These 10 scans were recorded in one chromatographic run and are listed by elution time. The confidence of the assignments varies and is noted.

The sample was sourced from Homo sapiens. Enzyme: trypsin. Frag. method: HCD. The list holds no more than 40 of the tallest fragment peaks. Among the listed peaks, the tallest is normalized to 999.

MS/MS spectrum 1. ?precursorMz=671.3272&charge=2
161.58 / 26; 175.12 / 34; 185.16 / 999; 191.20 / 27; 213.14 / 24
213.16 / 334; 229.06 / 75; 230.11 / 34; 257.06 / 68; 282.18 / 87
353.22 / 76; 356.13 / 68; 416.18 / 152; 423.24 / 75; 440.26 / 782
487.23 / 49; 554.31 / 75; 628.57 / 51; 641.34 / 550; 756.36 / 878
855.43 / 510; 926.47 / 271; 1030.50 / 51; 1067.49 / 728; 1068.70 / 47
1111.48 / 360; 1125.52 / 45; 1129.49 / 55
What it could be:
#1 [+43.0058]-LVC[+57.0215]AVDSNPPAR - good
Formula: C55H92N18O19S | Precursor mass error: -8.1 ppm | Explained intensity: 49% | Neutral mass: 1340.640 Da
Annotated peaks:
y1	175.12
y4	440.26
y5	554.31
y6	641.34
y7	756.36
y8	855.43
y9	926.47
y4-NH3	423.24

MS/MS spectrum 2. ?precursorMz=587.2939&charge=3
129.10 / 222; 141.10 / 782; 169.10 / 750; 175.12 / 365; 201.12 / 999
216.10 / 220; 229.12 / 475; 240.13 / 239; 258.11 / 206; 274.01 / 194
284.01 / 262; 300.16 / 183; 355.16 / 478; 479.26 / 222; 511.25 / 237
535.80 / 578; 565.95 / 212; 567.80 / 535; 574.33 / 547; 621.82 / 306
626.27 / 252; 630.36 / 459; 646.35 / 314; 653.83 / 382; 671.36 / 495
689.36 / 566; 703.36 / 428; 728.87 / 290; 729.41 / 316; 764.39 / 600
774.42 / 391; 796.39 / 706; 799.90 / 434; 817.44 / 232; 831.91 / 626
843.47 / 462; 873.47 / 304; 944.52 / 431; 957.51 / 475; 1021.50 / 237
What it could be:
#1 PAADVGDIGM[+15.9949]KDANTIR - firm
Formula: C72H122N22O27S | Precursor mass error: +1.6 ppm | Explained intensity: 65% | Neutral mass: 1758.860 Da
Annotated peaks:
y1	175.12
y5	574.33
y6	689.36
y7	817.44
y9	1021.50
y10²⁺	567.80
y12²⁺	653.83
y13²⁺	703.36
y16²⁺	831.91
b2	169.10
b3	240.13
b4	355.16
b6	511.25
b7	626.27
b9	796.39
y6-H2O	671.36
y9-CH4SO	957.51
y10-CH4SO²⁺	535.80
a2	141.10
int. DI-CO	201.12
int. NT	216.10
int. DI	229.12

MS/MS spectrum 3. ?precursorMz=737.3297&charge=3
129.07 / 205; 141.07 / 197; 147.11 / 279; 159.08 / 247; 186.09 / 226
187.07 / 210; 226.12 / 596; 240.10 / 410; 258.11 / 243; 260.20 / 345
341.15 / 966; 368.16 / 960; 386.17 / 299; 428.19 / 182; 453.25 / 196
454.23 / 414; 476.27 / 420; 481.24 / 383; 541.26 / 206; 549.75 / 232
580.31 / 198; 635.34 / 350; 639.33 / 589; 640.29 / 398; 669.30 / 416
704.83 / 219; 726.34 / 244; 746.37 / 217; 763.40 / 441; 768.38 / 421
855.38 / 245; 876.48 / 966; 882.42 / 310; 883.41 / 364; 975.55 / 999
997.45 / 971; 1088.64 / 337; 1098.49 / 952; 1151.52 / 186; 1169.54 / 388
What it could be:
#1 GEPQDLSGQEATNN[+0.9840]EYSEIK - tentative
#2 GEPQDLSGQEATN[+0.9840]NEYSEIK - tentative
Neutral mass: 2208.967 Da
Annotated peaks under the best match:
y1	147.11
y2	260.20
y4	476.27
y5	639.33
y6	768.38
y7	883.41
y8	997.45
y9	1098.49
y9²⁺	549.75
y10	1169.54
b2	187.07
b6	640.29
y10-H2O	1151.52
a2	159.08
int. PQD	341.15
int. GQEA	386.17
int. PQDL	454.23
int. PQDLS	541.26

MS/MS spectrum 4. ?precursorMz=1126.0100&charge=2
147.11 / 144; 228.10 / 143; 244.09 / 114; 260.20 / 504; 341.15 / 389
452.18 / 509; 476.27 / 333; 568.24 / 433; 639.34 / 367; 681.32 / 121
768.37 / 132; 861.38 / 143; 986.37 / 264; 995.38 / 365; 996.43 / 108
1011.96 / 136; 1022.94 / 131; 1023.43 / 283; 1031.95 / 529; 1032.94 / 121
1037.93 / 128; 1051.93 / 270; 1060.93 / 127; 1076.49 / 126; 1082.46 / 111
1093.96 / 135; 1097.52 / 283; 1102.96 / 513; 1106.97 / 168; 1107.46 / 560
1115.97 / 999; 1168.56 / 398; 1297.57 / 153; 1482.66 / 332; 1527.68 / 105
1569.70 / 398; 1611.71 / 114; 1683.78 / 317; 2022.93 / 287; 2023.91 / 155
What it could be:
#1 [+42.0106]-GEPQDLSGQEATNNEYSEIK - firm
Formula: C93H143N25O40 | Precursor mass error: +5.8 ppm | Explained intensity: 36% | Neutral mass: 2250.005 Da
Annotated peaks:
y1	147.11
y2	260.20
y4	476.27
y5	639.34
y6	768.37
y9	1097.52
y10	1168.56
y11	1297.57
y13	1482.66
y14	1569.70
y18	2022.93
y18²⁺	1011.96
y19²⁺	1076.49
int. PQD	341.15

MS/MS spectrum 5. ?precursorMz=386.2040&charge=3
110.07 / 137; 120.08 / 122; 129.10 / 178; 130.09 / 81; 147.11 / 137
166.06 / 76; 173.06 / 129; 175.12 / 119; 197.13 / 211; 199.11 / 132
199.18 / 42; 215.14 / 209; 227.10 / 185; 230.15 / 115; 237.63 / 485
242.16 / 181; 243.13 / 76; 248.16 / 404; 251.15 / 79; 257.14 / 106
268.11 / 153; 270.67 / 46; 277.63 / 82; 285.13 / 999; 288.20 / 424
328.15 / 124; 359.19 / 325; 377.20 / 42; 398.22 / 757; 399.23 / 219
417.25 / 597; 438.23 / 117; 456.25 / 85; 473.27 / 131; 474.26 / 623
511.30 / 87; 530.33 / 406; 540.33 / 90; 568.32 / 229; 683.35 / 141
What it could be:
#1 FHLLGDPQ[+0.9840]TK - firm
Formula: C53H81N13O16 | Precursor mass error: -1.9 ppm | Explained intensity: 65% | Neutral mass: 1155.590 Da
Annotated peaks:
y1	147.11
y2	248.16
y3	377.20
y4	474.26
y4²⁺	237.63
b2	285.13
b3	398.22
b4	511.30
b5	568.32
b6	683.35
y1-H2O	129.10
y1-NH3	130.09
y2-H2O	230.15
y3-H2O	359.19
y4-H2O	456.25
a2	257.14
a5	540.33
int. GD	173.06
int. PQ[+0.9840]-CO	199.11
int. PQ[+0.9840]	227.10
int. HL	251.15
int. PQ[+0.9840]T	328.15
imm H	110.07
imm F	120.08

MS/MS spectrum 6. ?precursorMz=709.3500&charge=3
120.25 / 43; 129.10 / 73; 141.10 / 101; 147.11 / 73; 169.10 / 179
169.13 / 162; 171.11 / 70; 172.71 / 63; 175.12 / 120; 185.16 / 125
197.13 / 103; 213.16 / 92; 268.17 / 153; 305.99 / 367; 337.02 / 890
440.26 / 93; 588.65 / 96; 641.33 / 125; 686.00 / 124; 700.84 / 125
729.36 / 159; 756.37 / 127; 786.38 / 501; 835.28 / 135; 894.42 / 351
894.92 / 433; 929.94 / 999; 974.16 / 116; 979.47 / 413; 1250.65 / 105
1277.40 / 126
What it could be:
#1 APVATN[+0.9840]NPAWAVQEETRDR - good
Formula: C90H140N28O32 | Precursor mass error: +4.4 ppm | Explained intensity: 56% | Neutral mass: 2125.028 Da
Annotated peaks:
y1	175.12
y12²⁺	729.36
y13²⁺	786.38
y15²⁺	894.42
y16²⁺	929.94
y17²⁺	979.47
b2	169.10
b3	268.17
a2	141.10
int. PV-CO	169.13
int. VA	171.11
int. PV	197.13
y15²⁺ iso1	894.92

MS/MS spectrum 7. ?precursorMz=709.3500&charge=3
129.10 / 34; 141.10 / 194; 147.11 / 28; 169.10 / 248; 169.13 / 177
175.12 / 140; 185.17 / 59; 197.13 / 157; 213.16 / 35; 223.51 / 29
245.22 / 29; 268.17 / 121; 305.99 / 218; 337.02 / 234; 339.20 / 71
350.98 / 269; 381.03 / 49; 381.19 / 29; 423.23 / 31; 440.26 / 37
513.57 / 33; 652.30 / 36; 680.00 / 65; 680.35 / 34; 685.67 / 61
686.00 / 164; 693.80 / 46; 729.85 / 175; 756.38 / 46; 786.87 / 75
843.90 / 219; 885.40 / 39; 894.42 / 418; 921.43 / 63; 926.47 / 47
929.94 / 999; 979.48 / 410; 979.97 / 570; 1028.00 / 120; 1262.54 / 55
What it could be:
#1 APVATNNPAWAVQ[+0.9840]EETRDR - fair
#2 APVATNN[+0.9840]PAWAVQEETRDR - speculative
Neutral mass: 2125.028 Da
Annotated peaks under the best match:
y1	175.12
y12²⁺	729.85
y13²⁺	786.87
y14²⁺	843.90
y15²⁺	894.42
y16²⁺	929.94
y17²⁺	979.48
y18²⁺	1028.00
y18³⁺	685.67
b2	169.10
b3	268.17
b4	339.20
b5	440.26
y16-NH3²⁺	921.43
a2	141.10
int. PV-CO	169.13
int. PV	197.13
y17²⁺ iso1	979.97

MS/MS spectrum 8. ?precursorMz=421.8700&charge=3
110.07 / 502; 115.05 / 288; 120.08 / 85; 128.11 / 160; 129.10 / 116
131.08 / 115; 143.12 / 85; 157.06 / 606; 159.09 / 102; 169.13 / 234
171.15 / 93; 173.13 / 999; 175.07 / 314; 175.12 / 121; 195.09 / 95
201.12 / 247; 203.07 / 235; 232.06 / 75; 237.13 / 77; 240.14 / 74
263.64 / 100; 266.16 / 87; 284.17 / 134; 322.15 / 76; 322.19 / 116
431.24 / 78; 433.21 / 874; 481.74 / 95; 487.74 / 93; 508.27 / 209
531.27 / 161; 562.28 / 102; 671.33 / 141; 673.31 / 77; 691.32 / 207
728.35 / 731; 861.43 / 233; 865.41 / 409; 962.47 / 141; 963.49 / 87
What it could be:
#1 N[+0.9840]SPVHGYWFR - firm
Formula: C60H78N16O15 | Precursor mass error: +3.9 ppm | Explained intensity: 48% | Neutral mass: 1262.588 Da
Annotated peaks:
y1	175.12
y2	322.19
y3	508.27
y4	671.33
y5	728.35
y6	865.41
y6²⁺	433.21
y8²⁺	531.27
b2	203.07
a2	175.07
int. HG	195.09
int. VH	237.13
imm H	110.07
imm F	120.08
imm W	159.09

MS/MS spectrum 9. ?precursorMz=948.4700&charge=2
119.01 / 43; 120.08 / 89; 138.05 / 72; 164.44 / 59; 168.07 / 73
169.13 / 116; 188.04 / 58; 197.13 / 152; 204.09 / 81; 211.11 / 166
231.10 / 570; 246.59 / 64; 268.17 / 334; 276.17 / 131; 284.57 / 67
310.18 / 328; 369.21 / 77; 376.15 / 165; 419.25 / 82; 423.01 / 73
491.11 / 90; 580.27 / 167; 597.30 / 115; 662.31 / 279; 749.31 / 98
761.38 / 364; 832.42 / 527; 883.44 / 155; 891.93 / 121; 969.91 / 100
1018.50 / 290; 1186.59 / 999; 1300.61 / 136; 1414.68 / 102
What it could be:
#1 [+42.0106]-APVATNNPAWAVQEETR - firm
Formula: C82H126N24O28 | Precursor mass error: +4.3 ppm | Explained intensity: 76% | Neutral mass: 1894.925 Da
Annotated peaks:
y2	276.17
y5	662.31
y6	761.38
y7	832.42
y8	1018.50
y10	1186.59
y12	1414.68
y16²⁺	891.93
b2	211.11
b3	310.18
y16-NH3²⁺	883.44
int. PV-CO	169.13
int. PV	197.13
int. ET	231.10
int. PVA	268.17
int. PVAT	369.21
int. PVATNN	597.30

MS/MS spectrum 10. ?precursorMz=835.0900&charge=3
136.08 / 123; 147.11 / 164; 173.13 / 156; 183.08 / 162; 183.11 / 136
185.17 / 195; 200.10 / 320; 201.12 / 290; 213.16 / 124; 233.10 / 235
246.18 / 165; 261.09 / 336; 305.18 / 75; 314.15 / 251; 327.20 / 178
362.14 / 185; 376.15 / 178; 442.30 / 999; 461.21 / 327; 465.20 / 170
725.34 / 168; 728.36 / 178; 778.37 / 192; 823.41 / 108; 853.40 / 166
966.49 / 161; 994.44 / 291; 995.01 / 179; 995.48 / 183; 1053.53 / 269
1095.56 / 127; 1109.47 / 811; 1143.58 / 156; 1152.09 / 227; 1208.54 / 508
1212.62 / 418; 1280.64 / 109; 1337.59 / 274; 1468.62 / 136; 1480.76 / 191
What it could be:
#1 AQNSLGSQHVSLNLSLQQEYTGK with an M+1 precursor - good
Formula: C106H172N32O38 | Explained intensity: 28% | Neutral mass: 2502.248 Da (M+1 peak)
Annotated peaks:
y1	147.11
y3	305.18
y6	725.34
y7	853.40
y8	966.49
y9	1053.53
y11	1280.64
y13	1480.76
y18²⁺	995.01
y21²⁺	1152.09
b2	200.10
b3	314.15
y21-NH3²⁺	1143.58
b2-NH3	183.08
imm Y	136.08